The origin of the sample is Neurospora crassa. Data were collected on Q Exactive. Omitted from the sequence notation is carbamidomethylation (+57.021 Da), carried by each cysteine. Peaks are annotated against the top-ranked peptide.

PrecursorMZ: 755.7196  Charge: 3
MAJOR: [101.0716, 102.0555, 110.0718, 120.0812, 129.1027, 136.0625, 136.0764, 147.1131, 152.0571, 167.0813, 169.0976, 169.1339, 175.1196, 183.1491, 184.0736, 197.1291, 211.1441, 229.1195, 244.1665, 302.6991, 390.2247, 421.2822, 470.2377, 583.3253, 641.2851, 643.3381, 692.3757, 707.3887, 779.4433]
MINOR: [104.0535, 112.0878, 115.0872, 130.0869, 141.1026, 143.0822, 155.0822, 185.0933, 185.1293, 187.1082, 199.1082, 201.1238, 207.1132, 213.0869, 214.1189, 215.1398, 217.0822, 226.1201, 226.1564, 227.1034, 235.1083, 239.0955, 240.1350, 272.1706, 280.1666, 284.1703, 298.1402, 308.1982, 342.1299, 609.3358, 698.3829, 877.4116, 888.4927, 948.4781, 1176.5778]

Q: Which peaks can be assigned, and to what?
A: y1 +R (175.1196) | y7 (877.4116) | b2 +LP (211.1441) | b3 +P (308.1982) | b4 +L (421.2822) | b9 (948.4781) | b11 +LD (1176.5778) | y4-H3PO4 (470.2377) | y5-H3PO4 (583.3253) | y7-H3PO4 (779.4433) | y7-H3PO4(2+) (390.2247) | a2 (183.1491) | PADEDL internal (641.2851) | immonium E (102.0555) | immonium R-NH3 (112.0878)

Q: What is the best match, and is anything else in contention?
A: LPPLPADEDLDVLPVLPES[+79.9663]R, secure

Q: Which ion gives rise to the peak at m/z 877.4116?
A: m/z 877.4116 is assigned as y7, that is, the last 7 residues (PVLPESR), charge 1+.

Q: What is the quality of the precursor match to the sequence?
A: The error is +1.3 ppm, given a calculated m/z of 755.7187.